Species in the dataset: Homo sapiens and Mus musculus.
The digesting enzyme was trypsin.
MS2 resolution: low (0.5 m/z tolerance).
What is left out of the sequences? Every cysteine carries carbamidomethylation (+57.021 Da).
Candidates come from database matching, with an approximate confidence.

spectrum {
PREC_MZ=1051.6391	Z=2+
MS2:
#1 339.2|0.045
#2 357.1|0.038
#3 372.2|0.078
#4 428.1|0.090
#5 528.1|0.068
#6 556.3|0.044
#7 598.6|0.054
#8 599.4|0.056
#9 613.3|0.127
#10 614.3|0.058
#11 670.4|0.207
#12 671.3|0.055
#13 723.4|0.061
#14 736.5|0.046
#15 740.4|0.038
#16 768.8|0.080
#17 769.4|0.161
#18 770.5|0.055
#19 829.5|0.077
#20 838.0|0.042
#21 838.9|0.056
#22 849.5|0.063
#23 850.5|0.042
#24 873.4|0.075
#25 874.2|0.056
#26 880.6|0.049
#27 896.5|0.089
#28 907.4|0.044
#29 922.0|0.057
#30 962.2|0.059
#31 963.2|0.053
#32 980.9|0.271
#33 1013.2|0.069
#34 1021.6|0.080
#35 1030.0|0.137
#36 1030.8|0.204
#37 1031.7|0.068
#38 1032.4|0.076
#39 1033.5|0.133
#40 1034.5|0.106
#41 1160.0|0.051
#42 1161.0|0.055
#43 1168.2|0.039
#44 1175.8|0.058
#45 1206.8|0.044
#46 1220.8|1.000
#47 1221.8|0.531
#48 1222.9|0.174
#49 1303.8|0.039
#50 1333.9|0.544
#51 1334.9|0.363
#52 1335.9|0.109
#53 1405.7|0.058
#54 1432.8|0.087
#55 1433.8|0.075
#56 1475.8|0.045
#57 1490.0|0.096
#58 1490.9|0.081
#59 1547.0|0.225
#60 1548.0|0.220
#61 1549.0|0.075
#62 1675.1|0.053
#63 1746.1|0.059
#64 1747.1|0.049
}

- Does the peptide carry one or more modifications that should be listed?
  Yes. Mods: carbamylation on the N-terminus.

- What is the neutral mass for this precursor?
  2101.264 Da, obtained as 2 × (m/z − 1.00728).

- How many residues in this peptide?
  20 amino acid residues.

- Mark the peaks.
  y3 +PKK 372.2, y5 +LL 598.6, y8 +QAV 896.5, y11 +PNI 1220.8, y12 +L 1333.9, y13 +V 1432.8, y14 +G 1490.0, y15 +G 1547.0, y16 +Q 1675.1, y16++ 838.0, y17 +A 1746.1, y19++ +TI 980.9, b3 +[+43.0058]-VTI 357.1, b4 +A 428.1, b5 +Q 556.3, b6 +G 613.3, b7 +G 670.4, b8 +V 769.4, b12 1206.8, b14 +QA 1405.7, b3-H2O 339.2, b6 iso1 614.3, b7 iso1 671.3, b8 iso1 770.5, y11 iso1 1221.8, y12 iso1 1334.9, y13 iso1 1433.8, y14 iso1 1490.9, y15 iso1 1548.0, y17 iso1 1747.1

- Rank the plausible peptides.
  [+43.0058]-VTIAQGGVLPNIQAVLLPKK (confidence 0.90)